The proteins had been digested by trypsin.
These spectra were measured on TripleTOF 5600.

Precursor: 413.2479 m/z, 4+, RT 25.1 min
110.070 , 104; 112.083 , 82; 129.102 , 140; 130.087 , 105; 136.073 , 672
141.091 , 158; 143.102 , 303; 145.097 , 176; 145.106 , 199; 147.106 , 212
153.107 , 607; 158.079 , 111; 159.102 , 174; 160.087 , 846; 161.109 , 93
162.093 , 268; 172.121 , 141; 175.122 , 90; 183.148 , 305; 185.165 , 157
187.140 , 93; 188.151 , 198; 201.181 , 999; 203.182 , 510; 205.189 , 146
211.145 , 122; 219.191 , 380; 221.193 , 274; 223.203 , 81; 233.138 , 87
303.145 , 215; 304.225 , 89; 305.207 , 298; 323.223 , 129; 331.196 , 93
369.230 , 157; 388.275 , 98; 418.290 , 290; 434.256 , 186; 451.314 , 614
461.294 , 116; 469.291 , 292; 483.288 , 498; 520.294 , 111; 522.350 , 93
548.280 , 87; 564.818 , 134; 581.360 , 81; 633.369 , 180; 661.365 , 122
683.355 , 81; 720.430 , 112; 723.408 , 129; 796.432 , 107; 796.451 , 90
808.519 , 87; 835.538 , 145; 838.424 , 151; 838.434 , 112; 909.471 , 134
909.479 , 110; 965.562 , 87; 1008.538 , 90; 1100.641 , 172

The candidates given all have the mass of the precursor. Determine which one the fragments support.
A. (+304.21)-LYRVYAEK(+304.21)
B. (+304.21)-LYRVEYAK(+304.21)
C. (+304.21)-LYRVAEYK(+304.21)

The answer is (+304.21)-LYRVEYAK(+304.21), option B. How many b and y ions does each candidate match? 4 for A, 8 for B and 4 for C.

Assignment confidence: confident, 99%
Fragment matches:
* 136.073 = Imm-Y
* 305.207 = cleaved tag
* 369.230 = b3 2+
* 418.290 = b1
* 451.314 = y1
* 483.288 = b5 2+
* 522.350 = y2
* 548.280 = internal YRVE
* 564.818 = b6 2+
* 581.360 = b2
* 720.430 = b3-NH3
* 796.451 = y4-H2O
* 965.562 = b5